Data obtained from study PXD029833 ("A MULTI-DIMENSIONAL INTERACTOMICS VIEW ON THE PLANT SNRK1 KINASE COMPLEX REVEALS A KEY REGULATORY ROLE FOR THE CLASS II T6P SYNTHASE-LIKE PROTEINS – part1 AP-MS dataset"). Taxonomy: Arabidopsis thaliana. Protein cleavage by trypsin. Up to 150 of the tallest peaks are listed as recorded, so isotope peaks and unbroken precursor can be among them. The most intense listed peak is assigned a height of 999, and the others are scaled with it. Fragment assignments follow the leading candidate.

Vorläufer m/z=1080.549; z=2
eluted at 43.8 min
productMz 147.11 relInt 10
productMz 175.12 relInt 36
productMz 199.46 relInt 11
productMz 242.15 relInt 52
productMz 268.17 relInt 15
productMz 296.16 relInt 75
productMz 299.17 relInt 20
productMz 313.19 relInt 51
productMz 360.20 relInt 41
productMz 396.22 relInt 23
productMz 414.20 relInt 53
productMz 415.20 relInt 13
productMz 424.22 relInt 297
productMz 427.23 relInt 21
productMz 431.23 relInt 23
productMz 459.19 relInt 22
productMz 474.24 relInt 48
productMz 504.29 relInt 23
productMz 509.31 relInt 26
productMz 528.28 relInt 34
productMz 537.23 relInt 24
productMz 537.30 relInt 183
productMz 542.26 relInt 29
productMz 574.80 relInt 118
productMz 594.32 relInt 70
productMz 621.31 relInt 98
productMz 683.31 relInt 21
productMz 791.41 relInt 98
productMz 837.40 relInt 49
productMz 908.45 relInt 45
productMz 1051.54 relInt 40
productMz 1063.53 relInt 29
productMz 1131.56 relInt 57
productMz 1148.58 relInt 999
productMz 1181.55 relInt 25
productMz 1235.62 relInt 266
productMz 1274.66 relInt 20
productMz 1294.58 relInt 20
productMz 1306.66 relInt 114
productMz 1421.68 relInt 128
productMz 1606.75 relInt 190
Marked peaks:
175.12: y1 +R
360.20: y3 +GQ
474.24: y4 +N
621.31: y5 +F
791.41: y7 +GI
1051.54: y9 +PY
1148.58: y10 +P
574.80: y10²⁺
1235.62: y11 +S
1306.66: y12 +A
1421.68: y13 +D
1606.75: y15 +GQ
313.19: b3 +QAL
1131.56: y10-NH3
296.16: b3-NH3
424.22: b4-NH3
537.30: b5-NH3
594.32: b6-NH3
837.40: b8-NH3
908.45: b9-NH3
242.15: internal LQ
299.17: internal QLG
414.20: internal LGQD
415.20: internal PPYG
427.23: internal QLGQ
528.28: internal PPYGI
Shortlist:
1) QALQLGQDASPPYGIFNGQR (0.99)
Mods: none | Monoisotopic mass: 2159.0760 Da | Explained intensity: 91% | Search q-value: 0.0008 | Measured neutral mass: 2159.083 Da | Termini: one end was not made by the enzyme | Residues whose order the peaks leave open: Q1-L3, Q4-L5, G6-Q7, P12-Y13, G14-I15, G18-Q19